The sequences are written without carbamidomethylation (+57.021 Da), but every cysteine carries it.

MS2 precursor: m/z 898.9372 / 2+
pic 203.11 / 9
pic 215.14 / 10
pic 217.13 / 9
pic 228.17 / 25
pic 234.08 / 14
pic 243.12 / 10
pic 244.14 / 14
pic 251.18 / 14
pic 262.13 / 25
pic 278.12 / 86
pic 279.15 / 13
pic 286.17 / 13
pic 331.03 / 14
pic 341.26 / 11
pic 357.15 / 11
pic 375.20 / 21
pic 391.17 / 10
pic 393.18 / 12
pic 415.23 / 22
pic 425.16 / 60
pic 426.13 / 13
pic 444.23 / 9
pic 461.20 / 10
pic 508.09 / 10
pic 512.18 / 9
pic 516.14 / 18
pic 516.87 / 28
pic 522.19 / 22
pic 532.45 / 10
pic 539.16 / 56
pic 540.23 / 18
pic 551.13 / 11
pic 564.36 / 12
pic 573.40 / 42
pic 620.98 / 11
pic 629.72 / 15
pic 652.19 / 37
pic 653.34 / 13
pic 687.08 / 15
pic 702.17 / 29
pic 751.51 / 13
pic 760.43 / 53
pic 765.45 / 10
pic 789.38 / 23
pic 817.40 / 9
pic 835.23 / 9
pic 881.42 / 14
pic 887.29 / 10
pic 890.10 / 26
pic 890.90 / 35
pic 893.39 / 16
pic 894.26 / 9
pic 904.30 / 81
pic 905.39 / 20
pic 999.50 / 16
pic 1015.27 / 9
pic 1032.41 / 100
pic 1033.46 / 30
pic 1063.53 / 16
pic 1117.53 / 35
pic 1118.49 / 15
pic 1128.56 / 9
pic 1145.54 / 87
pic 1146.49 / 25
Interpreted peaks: 278.12 = y2, 425.16 = y3, 539.16 = y4, 652.19 = y5, 765.45 = y6, 893.39 = y7, 286.17 = b2, 415.23 = b3, 516.14 = b4, 702.17 = b5, 789.38 = b6, 904.30 = b7, 1032.41 = b8, 1145.54 = b9, 573.40 = b9++, 760.43 = b12++, 522.19 = y4-NH3, 887.29 = b7-NH3, 1015.27 = b8-NH3, 890.10 = precursor-H2O++, 890.90 = precursor-NH3++, 426.13 = y3 13C, 540.23 = y4 13C, 653.34 = y5 13C, 894.26 = y7 13C, 905.39 = b7 13C, 1033.46 = b8 13C, 1146.49 = b9 13C
Peptide matches:
  REETWSDQILNFMK 99%
Calculated mass: 1795.8563 Da | Cleavages seen: 11 of 13 | Protein: FMN reductase (NADPH) (nfrA1, P39605) | Species: Bacillus subtilis | Observed mass: 1795.860 Da | Residues whose order the peaks leave open: R1-E2, M13-K14

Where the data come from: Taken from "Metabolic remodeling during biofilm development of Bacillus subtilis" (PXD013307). This sample is of Bacillus subtilis subsp. subtilis NCIB 3610 = ATCC 6051 = DSM 10 origin. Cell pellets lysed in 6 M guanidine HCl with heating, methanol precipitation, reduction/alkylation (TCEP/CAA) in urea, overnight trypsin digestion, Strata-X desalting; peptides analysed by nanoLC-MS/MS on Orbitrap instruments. Conditions of this sample: strain: NCIB 3610; material: pellicle biofilm cells; time: 28 h. Cleavage enzyme: trypsin. How were the ions fragmented? By HCD. Expect fragment mass errors of up to 0.5 m/z.